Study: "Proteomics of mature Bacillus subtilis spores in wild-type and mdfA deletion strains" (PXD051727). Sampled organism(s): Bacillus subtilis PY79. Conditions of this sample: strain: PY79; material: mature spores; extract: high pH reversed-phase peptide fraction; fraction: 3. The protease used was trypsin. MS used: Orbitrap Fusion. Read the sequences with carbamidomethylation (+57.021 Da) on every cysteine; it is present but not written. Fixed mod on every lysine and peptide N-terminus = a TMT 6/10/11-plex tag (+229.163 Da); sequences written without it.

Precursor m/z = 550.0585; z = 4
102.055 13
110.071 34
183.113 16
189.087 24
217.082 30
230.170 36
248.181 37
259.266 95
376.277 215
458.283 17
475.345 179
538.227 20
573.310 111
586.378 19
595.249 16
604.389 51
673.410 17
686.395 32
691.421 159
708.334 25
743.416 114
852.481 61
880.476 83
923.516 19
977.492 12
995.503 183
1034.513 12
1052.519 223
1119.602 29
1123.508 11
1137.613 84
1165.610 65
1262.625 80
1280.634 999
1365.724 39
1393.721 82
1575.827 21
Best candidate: LDDIGHN[Deamidated]GLDLISEVK (prob. 99%)
Modifications: deamidation on N7 | Mass error: +0.2 ppm | Species: Bacillus subtilis
Fragment assignments: 102.055 is imm(E), 110.071 is imm(H), 189.087 is internal SE-CO, 217.082 is internal SE, 230.170 is tag ion, 376.277 is y1+, 458.283 is b2+, 475.345 is y2+, 573.310 is b3+, 586.378 is y3-H2O+, 604.389 is y3+, 673.410 is y4-H2O+, 686.395 is b4+, 691.421 is y4+, 743.416 is b5+, 852.481 is a6+, 880.476 is b6+, 977.492 is b7-H2O+, 995.503 is b7+, 1034.513 is b8-H2O+, 1052.519 is b8+, 1137.613 is a9+, 1165.610 is b9+, 1262.625 is b10-H2O+, 1280.634 is b10+, 1365.724 is a11+, 1393.721 is b11+, 1575.827 is b13-H2O+